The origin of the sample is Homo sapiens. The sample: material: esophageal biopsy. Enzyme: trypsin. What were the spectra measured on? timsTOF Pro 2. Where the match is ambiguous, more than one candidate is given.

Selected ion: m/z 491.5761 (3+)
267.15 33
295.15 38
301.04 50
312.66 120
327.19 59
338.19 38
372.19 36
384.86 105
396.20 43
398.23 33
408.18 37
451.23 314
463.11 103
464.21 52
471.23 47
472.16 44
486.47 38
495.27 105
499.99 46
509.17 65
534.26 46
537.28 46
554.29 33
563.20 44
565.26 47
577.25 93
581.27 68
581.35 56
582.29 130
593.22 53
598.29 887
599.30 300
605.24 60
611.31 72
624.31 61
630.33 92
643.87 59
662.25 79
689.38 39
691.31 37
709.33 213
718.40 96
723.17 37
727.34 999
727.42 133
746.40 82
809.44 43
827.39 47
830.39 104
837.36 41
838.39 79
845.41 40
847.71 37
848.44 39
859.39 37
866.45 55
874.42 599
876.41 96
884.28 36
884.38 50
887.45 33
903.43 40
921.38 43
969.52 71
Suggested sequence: DKQNIFEFFER (confidence 99%)
Modified residues: none
Mass error: -2.1 ppm
Cleavages seen: 5 of 10
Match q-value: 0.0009
Protein's organism: Homo sapiens
Observed mass: 1471.706 Da
Assignments:
- 372.19: b3
- 451.23: y3
- 581.27: y4-17
- 582.29: b5-17
- 598.29: y4
- 599.30: b5
- 709.33: y5-18
- 727.34: y5
- 874.42: y6